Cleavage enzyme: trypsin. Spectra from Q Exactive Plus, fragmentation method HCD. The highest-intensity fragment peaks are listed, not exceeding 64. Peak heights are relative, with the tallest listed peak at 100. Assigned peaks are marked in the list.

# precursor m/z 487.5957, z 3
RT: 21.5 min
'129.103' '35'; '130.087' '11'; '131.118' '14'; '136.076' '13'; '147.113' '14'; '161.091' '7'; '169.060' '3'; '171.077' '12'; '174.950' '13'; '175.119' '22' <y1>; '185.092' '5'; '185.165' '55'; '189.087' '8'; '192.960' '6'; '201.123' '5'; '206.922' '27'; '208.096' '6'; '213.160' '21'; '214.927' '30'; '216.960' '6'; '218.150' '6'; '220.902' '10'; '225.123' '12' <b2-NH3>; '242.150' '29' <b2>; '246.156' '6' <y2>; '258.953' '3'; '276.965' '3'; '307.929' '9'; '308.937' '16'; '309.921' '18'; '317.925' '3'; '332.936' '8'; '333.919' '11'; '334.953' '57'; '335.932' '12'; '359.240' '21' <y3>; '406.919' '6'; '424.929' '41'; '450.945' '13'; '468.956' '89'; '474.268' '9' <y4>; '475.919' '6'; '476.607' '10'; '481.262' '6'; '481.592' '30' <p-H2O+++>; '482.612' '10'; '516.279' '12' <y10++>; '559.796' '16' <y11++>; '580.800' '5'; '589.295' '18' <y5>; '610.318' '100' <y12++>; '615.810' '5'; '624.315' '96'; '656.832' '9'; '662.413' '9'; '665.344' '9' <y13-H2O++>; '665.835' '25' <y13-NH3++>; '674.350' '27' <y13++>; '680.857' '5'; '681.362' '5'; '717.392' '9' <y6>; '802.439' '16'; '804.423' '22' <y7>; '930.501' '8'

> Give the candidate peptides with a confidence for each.
- IQTSGGLSKDDIAR (prob. 99%)

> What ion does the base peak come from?
For m/z 610.318, the assignment is y12++: the last 12 residues (TSGGLSKDDIAR), charge 2+.

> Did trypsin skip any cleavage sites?
Missed cleavages: 1; C-terminal to K9.

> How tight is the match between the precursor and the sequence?
Theory gives m/z 487.5950; the error is then +1.5 ppm.